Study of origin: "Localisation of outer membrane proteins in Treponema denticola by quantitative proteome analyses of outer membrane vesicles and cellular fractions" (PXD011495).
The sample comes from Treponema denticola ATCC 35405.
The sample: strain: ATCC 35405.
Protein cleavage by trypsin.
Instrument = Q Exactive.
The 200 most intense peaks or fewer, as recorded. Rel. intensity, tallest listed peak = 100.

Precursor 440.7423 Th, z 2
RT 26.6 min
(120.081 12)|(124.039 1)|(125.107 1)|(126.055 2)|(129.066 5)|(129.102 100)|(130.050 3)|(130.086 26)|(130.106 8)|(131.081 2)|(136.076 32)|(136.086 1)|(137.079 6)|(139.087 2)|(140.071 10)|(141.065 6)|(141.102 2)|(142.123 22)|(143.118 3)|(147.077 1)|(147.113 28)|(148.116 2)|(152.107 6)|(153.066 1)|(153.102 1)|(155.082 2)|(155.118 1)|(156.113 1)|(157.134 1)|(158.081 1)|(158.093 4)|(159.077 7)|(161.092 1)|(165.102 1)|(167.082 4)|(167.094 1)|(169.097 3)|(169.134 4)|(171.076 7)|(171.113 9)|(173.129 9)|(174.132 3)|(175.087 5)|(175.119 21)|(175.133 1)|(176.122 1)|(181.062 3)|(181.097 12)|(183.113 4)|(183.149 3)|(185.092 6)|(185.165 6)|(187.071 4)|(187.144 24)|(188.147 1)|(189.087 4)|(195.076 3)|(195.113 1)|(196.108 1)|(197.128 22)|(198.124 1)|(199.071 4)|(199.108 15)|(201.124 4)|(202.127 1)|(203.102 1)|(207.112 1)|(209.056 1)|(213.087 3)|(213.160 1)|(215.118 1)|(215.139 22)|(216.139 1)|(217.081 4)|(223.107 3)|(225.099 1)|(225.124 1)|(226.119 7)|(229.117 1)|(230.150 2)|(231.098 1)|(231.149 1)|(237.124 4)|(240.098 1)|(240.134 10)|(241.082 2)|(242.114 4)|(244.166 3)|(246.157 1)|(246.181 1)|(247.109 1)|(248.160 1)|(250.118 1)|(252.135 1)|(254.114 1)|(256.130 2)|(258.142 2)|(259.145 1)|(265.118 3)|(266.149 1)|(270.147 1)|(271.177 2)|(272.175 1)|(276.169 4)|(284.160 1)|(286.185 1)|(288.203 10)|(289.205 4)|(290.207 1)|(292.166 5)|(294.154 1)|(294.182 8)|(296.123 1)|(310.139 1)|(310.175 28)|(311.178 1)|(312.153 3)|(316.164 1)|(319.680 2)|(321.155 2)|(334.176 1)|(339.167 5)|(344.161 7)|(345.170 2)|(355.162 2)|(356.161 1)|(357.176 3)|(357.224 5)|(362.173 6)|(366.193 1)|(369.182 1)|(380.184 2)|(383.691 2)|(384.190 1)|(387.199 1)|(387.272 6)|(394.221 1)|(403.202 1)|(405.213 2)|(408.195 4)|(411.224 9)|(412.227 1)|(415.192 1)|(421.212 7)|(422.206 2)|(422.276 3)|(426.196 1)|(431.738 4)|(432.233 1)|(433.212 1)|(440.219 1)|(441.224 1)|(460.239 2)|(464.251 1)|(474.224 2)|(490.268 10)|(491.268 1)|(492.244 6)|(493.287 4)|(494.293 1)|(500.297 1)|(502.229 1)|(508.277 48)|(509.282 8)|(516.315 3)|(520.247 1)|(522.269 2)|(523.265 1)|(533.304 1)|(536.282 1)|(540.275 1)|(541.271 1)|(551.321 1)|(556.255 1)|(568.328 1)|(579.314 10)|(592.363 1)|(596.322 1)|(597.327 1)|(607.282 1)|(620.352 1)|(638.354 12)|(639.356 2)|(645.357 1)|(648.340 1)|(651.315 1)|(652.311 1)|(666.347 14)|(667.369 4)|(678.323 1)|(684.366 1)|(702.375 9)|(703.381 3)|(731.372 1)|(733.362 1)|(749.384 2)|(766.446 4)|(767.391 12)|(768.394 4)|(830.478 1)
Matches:
1. ITSAPTYK - 99%
Modifications: none; Precursor error: -0.2 ppm; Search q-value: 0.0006; Species: Treponema denticola; Measured neutral mass: 879.470 Da; Residues the ladder does not order: none
Identified fragments: y1 (147.113), y2 (310.175), y3 (411.224), y4 (508.277), y5 (579.314), y6 (666.347), y7 (767.391), b2 (215.139), y1-H2O (129.102), y1-NH3 (130.086), y2-H2O (292.166), y4-H2O (490.268), y6-H2O (648.340), y7-H2O (749.384), b2-H2O (197.128), b3-H2O (284.160), a2 (187.144), prec-H2O++ (431.738), prec-NH3++ (432.233), internal-APT-H2O (252.135), internal-SAP (256.130), internal-APT (270.147), internal-PTY-H2O (344.161), internal-TSAP (357.176), internal-PTY (362.173), imm. Y (136.076), y1-H2O isotope (130.106), imm. Y isotope (137.079), y1 isotope (148.116), a2 isotope (188.147), y2 isotope (311.178), y3 isotope (412.227), y4-H2O isotope (491.268), y4 isotope (509.282), y7 isotope (768.394)